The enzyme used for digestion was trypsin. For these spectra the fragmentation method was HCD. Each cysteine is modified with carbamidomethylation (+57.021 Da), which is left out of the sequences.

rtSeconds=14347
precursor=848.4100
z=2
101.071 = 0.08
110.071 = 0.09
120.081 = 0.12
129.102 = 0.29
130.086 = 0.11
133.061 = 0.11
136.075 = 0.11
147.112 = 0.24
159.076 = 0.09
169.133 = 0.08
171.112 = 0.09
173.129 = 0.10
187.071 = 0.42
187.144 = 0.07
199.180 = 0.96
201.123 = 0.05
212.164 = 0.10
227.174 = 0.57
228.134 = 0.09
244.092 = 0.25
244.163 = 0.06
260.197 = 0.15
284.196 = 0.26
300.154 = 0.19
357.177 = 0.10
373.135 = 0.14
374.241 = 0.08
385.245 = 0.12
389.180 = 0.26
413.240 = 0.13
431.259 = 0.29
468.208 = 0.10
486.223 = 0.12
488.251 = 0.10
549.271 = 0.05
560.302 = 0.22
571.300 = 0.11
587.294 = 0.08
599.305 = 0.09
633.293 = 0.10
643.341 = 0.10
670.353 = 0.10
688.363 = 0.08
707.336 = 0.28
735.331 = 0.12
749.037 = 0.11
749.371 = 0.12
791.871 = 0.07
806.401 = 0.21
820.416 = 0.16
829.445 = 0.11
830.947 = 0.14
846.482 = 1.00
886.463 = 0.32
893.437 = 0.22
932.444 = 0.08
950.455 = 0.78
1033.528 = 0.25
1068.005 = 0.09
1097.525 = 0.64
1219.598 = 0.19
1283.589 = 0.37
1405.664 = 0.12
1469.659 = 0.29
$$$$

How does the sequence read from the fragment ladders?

Precursor: m/z 848.4100; charge: 2+; neutral mass: 1694.805 Da.

Reading from the C-terminal end, the y series starts at water plus a proton (19.018):
y1 147.112: +128.094 = K
y2 260.197: +113.085 = L/I
y3 374.241: +114.044 = N
y4 431.259: +57.018 = G
y5 560.302: +129.043 = E
y6 707.336: +147.034 = M(+15.99)
y7 806.401: +99.065 = V
y8 893.437: +87.036 = S
y9 950.455: +57.018 = G
y10 1097.525: +147.070 = F
y ion 1283.589: +186.064 = a gap that fits W, or A + D, or E + G (order open)
y ion 1469.659: +186.070 = a gap that fits W, or A + D, or E + G (order open)
Subtract the last y ion from the whole peptide (MH+): 226.15 = perhaps L/I + L/I

Start at 1.007 (a proton) and follow the b series from the N-terminus:
b2 227.174: +226.167 = perhaps L/I + L/I
b3 284.196: +57.022 = G
b4 413.240: +129.044 = E
b ion 599.305: +186.065 = a gap that fits W, or A + D, or E + G (order open)

That gives [226.167]GE[186.065]FGSVM[+15.9949]EGNLK; these steps do not settle the rest. L is written for L/I.

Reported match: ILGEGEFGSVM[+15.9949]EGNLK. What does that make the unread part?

226.167 Da is IL, whose residues add up to 226.168.
186.065 Da is GE, whose residues add up to 186.064.
The whole peptide comes to 1694.819 Da, against 1694.805 measured.

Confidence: 0.90
Peaks accounted for: {"F immonium": 120.081, "y1-H2O": 129.102, "y1-NH3": 130.086, "y1": 147.112, "internal GE-CO": 159.076, "internal LG": 171.112, "internal GE": 187.071, "a2": 199.180, "b2": 227.174, "internal NL": 228.134, "internal GEG": 244.092, "y2": 260.197, "b3": 284.196, "internal LGE": 300.154, "internal LGEG": 357.177, "internal GEGE": 373.135, "y3": 374.241, "a4": 385.245, "b4": 413.240, "y4": 431.259, "y10^2": 549.271, "y5": 560.302, "b6": 599.305, "y12-H2O^2": 633.293, "y6-CH4SO": 643.341, "y6": 707.336, "y14^2": 735.331, "y15^2": 791.871, "y7": 806.401, "y9-CH4SO": 886.463, "y8": 893.437, "y9-H2O": 932.444, "y9": 950.455, "y10-CH4SO": 1033.528, "y10": 1097.525, "y12-CH4SO": 1219.598, "y12": 1283.589, "y14": 1469.659}